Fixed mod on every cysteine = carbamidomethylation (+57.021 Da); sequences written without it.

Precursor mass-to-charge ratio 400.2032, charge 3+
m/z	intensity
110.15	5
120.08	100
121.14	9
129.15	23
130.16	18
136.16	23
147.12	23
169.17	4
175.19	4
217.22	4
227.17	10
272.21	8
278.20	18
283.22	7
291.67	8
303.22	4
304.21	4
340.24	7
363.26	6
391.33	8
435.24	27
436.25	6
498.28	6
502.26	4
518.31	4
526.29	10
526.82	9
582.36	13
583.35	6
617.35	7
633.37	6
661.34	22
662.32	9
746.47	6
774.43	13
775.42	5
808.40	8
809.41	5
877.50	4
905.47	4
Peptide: FYRDPEIMK [confident]
Modifications: none; Calculated mass: 1197.5852 Da; Precursor mass error: +2.1 ppm; Bond coverage: 6 of 8; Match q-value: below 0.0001; Protein: Thymidylate synthase complementing protein ThyX (Nmar_0698, A9A4A5); Neutral mass: 1197.588 Da; Order not fixed by the main ion series: Y2-D4
Peaks accounted for:
110.15	5	unknown
120.08	100	immonium F
121.14	9	unknown
129.15	23	y1-H2O
130.16	18	unknown
136.16	23	immonium Y
147.12	23	y1
169.17	4	unknown
175.19	4	unknown
217.22	4	unknown
227.17	10	unknown
272.21	8	unknown
278.20	18	y2
283.22	7	unknown
291.67	8	b4²⁺
303.22	4	unknown
304.21	4	unknown
340.24	7	b5²⁺
363.26	6	unknown
391.33	8	y3
435.24	27	unknown
436.25	6	unknown
498.28	6	unknown
502.26	4	y4-H2O
518.31	4	unknown
526.29	10	y8²⁺
526.82	9	unknown
582.36	13	b4
583.35	6	b4+i
617.35	7	y5
633.37	6	unknown
661.34	22	b5-H2O
662.32	9	b5-H2O+i
746.47	6	unknown
774.43	13	unknown
775.42	5	unknown
808.40	8	b6
809.41	5	b6+i
877.50	4	unknown
905.47	4	unknown

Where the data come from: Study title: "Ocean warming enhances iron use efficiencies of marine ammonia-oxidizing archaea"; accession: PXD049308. Sample species: Nitrosopumilus maritimus SCM1. Recorded for this sample: strain: SCM1; material: whole cells; medium: trace metal clean medium with 1 mM ammonia. enzyme=trypsin. MS instrument: Orbitrap Fusion. Low-resolution MS/MS; allow 0.5 m/z on fragment masses.